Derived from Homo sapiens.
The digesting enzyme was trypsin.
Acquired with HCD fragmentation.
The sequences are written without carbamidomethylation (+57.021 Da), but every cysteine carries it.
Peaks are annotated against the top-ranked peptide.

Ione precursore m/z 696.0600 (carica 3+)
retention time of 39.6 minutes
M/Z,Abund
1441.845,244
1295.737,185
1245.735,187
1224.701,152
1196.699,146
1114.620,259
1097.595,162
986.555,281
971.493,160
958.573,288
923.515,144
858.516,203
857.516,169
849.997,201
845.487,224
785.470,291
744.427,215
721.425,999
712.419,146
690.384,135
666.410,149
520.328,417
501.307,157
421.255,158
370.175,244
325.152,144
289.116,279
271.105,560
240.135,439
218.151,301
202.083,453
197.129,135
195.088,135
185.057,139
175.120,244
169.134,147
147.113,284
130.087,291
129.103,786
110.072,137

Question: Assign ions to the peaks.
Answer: 129.103 y1-H2O; 130.087 y1-NH3; 147.113 y1; 169.134 int PV-CO; 185.057 b2-NH3; 197.129 int PV; 202.083 b2; 218.151 y2; 271.105 b3-H2O; 289.116 b3; 370.175 b4-H2O; 501.307 y5; 690.384 prec-NH3+++; 712.419 y14-H2O++; 721.425 y14++; 785.470 y15++; 845.487 y8; 849.997 y16++; 958.573 y9; 1441.845 y14

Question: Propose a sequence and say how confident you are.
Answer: SNSVEKPVSSILSRTPSVAK
Conf.: high

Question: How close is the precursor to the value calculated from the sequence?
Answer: The m/z calculates to 696.0549, so the error is +7.3 ppm.

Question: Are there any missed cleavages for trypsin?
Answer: 1 missed, following R14.

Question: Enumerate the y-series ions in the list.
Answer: y1, y2, y5, y8, y9, y14, y15 and y16.